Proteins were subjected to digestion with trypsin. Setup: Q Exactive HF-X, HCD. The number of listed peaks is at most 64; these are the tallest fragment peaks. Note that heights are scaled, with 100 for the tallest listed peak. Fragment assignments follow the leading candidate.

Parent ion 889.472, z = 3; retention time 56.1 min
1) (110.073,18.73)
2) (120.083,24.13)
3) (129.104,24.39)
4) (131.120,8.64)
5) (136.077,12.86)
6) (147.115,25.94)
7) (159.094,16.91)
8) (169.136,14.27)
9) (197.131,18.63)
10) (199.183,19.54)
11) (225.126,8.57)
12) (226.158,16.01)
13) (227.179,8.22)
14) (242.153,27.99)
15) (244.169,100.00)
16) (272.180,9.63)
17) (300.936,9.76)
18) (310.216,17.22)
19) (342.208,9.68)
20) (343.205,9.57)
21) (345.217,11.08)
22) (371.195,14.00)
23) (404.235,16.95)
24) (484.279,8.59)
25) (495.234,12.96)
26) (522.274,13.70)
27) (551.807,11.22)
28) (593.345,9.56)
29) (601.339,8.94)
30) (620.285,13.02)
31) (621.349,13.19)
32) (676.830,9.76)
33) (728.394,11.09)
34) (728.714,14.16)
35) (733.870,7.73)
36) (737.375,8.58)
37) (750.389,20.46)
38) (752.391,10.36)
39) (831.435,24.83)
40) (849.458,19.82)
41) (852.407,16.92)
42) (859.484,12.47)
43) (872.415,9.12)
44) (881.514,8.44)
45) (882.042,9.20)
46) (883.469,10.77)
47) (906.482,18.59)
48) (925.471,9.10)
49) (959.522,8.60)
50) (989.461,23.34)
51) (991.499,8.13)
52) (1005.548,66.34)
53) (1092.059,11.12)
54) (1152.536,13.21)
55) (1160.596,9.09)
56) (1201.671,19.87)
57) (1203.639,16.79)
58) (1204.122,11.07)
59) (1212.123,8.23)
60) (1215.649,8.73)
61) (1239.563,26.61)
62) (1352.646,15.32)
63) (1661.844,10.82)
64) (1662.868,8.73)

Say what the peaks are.
y1 +K at 147.115; y2 +P at 244.169; y3 +T at 345.217; y6 +FNM at 737.375; y7 +D at 852.407; y8 +H at 989.461; y8(2+) at 495.234; y9 +Y at 1152.536; y10 +S at 1239.563; y10(2+) at 620.285; y11 +L at 1352.646; y11(2+) at 676.830; y14 +PVI at 1661.844; y14(2+) at 831.435; y19(2+) at 1092.059; b2 +II at 227.179; b3 +D at 342.208; b5 +AA at 484.279; b6 +H at 621.349; b7 +E at 750.389; b8 +V at 849.458; b9 +G at 906.482; b10 +V at 1005.548; b11(2+) +P at 551.807; b12 +V at 1201.671; b12(2+) at 601.339; b22(2+) at 1212.123; y1-H2O at 129.104; y2-H2O at 226.158; a2 at 199.183; a6 at 593.345; p-H2O(3+) at 883.469; int(VP-CO) at 169.136; int(VP) at 197.131; int(PVI) at 310.216; int(IDAA) at 371.195; H immonium at 110.073; F immonium at 120.083; Y immonium at 136.077

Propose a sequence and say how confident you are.
IIDAAHEVGVPVILSYHDFNMTPK - 0.99

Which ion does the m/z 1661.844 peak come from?
m/z 1661.844 is due to y14, that is, the last 14 residues (PVILSYHDFNMTPK), charge 1+.

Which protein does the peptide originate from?
3-dehydroquinate dehydratase (C122C_0605, A0ABM9V0M5, Leuconostoc gasicomitatum), residues 176 to 199; number of other genes with the same peptide: 1.